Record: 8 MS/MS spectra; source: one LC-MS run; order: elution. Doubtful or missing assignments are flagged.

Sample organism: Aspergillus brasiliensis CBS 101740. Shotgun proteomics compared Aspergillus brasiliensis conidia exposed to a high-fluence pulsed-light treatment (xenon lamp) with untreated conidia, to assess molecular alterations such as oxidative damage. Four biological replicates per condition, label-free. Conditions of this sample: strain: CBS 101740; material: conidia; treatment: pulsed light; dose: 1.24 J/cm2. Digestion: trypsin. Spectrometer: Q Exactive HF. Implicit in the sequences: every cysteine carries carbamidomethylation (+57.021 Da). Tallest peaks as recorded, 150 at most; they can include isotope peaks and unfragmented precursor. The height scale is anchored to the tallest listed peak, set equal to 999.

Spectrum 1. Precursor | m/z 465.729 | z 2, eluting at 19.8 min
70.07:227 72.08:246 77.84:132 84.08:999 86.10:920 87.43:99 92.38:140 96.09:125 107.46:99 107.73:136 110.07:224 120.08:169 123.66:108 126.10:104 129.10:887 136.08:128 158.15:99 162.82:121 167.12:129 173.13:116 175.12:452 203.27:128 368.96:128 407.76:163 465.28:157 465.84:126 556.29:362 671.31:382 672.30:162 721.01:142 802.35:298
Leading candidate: KMDAYFR
Posterior probability: 0.90
Explained peaks: y1 = 175.12, y4 = 556.29, y5 = 671.31, y6 = 802.35, immonium K-NH3 = 84.08, immonium F = 120.08, immonium Y = 136.08

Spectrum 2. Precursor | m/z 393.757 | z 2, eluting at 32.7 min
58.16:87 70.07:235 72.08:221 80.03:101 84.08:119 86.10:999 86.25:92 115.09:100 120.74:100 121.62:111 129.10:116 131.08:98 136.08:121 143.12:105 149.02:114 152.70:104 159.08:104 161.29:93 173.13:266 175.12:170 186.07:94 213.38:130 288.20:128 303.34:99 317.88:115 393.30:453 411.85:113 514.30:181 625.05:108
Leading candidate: no confident match

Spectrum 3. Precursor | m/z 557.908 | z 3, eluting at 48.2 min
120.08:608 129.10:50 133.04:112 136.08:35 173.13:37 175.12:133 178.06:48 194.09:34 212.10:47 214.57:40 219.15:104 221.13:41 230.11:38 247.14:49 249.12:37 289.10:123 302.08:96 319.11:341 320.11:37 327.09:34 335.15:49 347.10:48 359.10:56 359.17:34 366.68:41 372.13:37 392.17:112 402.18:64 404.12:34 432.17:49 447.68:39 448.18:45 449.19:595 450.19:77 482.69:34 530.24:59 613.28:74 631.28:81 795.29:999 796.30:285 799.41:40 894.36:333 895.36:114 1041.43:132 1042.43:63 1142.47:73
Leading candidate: no peptide assigned

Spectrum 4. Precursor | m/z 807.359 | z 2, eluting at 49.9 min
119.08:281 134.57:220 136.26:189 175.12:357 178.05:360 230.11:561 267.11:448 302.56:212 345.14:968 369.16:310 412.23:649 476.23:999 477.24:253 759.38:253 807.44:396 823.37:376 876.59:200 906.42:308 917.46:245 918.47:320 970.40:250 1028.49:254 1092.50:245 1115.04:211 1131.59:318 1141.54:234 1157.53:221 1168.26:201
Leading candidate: unassigned

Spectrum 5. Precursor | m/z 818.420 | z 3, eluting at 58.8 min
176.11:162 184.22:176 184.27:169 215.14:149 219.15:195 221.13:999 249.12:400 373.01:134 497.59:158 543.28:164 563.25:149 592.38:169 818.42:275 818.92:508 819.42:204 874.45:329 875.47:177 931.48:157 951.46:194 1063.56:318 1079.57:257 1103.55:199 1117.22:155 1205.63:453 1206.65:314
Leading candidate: TFETINPSTEKPIVAVYEASEK
Posterior probability: 0.60
Explained peaks: y11 = 1205.63, y16^2+ = 874.45, y17^2+ = 931.48, b2 = 249.12, a2 = 221.13, prec^3+ = 818.42, int(TI) = 215.14, int(PSTEK) = 543.28, y11 13C = 1206.65

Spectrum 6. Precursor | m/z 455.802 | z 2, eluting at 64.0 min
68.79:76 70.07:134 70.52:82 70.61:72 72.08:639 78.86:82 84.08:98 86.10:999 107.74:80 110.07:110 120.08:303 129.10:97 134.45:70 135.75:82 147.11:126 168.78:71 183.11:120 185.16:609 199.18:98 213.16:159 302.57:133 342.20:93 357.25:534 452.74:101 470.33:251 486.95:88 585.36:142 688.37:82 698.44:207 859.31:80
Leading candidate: LVIEPLVK
Posterior probability: 0.50
Explained peaks: y1 = 147.11, y5 = 585.36, y6 = 698.44, b2 = 213.16, y1-H2O = 129.10, a2 = 185.16, int(VIE) = 342.20, immonium P = 70.07, immonium V = 72.08, immonium K-NH3 = 84.08, immonium L/I = 86.10

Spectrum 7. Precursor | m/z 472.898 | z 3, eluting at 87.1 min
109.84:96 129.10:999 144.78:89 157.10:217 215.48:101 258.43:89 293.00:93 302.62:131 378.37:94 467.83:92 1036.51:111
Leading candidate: KSPDSGPNAEGVMK
Posterior probability: 0.45
Explained peaks: b3^2+ = 157.10, y1-H2O = 129.10

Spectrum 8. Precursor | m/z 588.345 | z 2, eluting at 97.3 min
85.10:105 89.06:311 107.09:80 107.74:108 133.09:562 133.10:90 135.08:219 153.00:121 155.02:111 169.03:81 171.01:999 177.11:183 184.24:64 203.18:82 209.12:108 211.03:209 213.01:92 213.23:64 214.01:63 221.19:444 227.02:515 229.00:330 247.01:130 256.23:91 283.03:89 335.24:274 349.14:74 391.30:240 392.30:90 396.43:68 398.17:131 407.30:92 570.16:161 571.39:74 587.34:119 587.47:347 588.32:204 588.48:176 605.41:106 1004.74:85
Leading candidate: none found